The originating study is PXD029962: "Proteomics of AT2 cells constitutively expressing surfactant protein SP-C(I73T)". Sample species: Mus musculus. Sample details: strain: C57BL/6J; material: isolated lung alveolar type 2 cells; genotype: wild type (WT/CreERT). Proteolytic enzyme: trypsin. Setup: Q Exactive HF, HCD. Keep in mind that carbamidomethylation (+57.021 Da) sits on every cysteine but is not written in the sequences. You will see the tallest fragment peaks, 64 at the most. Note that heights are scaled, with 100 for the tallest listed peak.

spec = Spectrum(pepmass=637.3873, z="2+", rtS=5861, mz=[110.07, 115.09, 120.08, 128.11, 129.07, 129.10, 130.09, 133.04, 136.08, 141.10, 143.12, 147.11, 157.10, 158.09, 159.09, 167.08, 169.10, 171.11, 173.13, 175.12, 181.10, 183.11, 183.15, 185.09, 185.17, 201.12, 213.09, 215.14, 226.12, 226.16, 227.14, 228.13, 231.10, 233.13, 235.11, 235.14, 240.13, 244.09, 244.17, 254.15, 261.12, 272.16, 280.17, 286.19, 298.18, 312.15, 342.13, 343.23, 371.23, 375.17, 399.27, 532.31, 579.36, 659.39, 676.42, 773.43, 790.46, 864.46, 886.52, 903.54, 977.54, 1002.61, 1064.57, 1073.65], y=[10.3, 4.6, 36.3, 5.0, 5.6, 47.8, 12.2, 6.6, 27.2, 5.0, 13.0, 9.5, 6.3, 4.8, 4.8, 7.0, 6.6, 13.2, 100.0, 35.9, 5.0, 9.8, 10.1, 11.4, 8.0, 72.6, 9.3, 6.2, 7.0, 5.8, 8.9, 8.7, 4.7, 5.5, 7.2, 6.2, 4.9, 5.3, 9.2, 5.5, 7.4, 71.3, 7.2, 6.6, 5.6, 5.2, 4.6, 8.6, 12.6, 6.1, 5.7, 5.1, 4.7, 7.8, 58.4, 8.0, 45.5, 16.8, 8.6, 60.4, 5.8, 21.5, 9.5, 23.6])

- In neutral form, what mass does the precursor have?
  1272.760 Da, which is the difference m/z − 1.00728 multiplied by 2.

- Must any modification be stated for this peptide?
  No, none to report.

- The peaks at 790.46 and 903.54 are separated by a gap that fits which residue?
  Observed 113.08, residue mass 113.08, matched to leucine or isoleucine (L/I).

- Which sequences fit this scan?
  SLAVLNPYIKR [confident, 99%]

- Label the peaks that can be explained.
  173.13 (a2+), 201.12 (b2+), 272.16 (b3+), 903.54 (y7+), 676.42 (y5+), 790.46 (y6+), 175.12 (y1+), 136.08 (Y immonium), 1073.65 (y9+), 1002.61 (y8+), 171.11 (int. AV), 143.12 (int. AV-CO), 371.23 (b4+), 183.11 (b2-H2O+), 244.17 (a3+), 228.13 (int. LN), 343.23 (a4+), 886.52 (y7-NH3+), 773.43 (y6-NH3+), 659.39 (y5-NH3+), 261.12 (int. PY), 286.19 (y2-NH3+), 375.17 (int. NPY), 399.27 (y3-NH3+), 254.15 (b3-H2O+), 233.13 (int. PY-CO), 158.09 (y1-NH3+), 579.36 (y4+)

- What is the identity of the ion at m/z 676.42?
  The annotation at m/z 676.42 is y5+, which stands for the last 5 residues (PYIKR), charge 1+.

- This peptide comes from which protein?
  ATP synthase peripheral stalk subunit OSCP, mitochondrial (Atp5po, Q9DB20), residues 75 to 85.